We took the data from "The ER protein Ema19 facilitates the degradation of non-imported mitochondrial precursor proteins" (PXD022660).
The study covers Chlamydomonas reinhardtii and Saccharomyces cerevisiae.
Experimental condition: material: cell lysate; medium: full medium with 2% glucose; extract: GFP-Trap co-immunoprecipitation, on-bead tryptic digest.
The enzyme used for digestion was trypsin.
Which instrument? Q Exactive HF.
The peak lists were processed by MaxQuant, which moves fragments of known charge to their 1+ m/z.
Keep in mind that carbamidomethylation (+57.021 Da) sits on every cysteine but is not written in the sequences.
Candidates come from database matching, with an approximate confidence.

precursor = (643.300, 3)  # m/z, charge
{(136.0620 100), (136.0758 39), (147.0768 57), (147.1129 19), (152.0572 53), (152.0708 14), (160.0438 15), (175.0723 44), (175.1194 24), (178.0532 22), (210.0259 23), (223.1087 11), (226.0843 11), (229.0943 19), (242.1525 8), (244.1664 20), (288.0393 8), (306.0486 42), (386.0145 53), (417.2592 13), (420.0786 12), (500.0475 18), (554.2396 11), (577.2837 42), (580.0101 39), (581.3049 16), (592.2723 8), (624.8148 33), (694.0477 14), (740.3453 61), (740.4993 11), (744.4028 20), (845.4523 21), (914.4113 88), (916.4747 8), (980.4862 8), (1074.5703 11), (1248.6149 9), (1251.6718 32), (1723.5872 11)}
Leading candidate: SSNNNYSSGTATNNVNKR
Match confidence: probable
Calculated mass: 1926.8780 Da
Backbone bonds with an ion: 8 of 17
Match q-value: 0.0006
Protein: Repressor of RNA polymerase III transcription MAF1 (MAF1, P41910)
Protein positions: 189-206
Protein's organism: Saccharomyces cerevisiae
Precursor neutral mass: 1926.878 Da
Residues the ladder does not order: N3-Y6, G9-A11, N13-V15, N16-K17
Fragment matches: {"175.1194": "y1+", "417.2592": "y3+", "744.4028": "y6+", "845.4523": "y7+", "1074.5703": "y10+", "581.3049": "y11++", "1248.6149": "y12+", "624.8148": "y12++", "175.0723": "b2+", "147.0768": "a2+", "136.0758": "immonium Y"}